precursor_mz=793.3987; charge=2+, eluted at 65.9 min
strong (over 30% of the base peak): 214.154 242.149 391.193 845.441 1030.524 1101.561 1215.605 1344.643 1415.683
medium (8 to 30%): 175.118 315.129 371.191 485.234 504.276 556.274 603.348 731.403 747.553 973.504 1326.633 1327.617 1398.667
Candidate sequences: {"[Carbamidomethyl]-IAENAGQNGAVISER": "80%"}
Observed mass: 1584.783 Da
Interpreted peaks: y1 at 175.118 | a2 at 214.154 | b2 at 242.149 | internal-AEN at 315.129 | b3 at 371.191 | y3 at 391.193 | b4 at 485.234 | y4 at 504.276 | b5 at 556.274 | y5 at 603.348 | y7 at 731.403 | y8 at 845.441 | y9 at 973.504 | y10 at 1030.524 | y11 at 1101.561 | y12 at 1215.605 | y13-H2O at 1326.633 | y13-NH3 at 1327.617 | y13 at 1344.643 | y14-NH3 at 1398.667 | y14 at 1415.683

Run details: Conditions of this sample: organism: Trichodesmium; material: colonies of mixed morphology; setting: open ocean surface, subtropical Atlantic; extract: SDS protein extract, tryptic digest. Proteolysis was carried out with trypsin. Run on Q Exactive HF.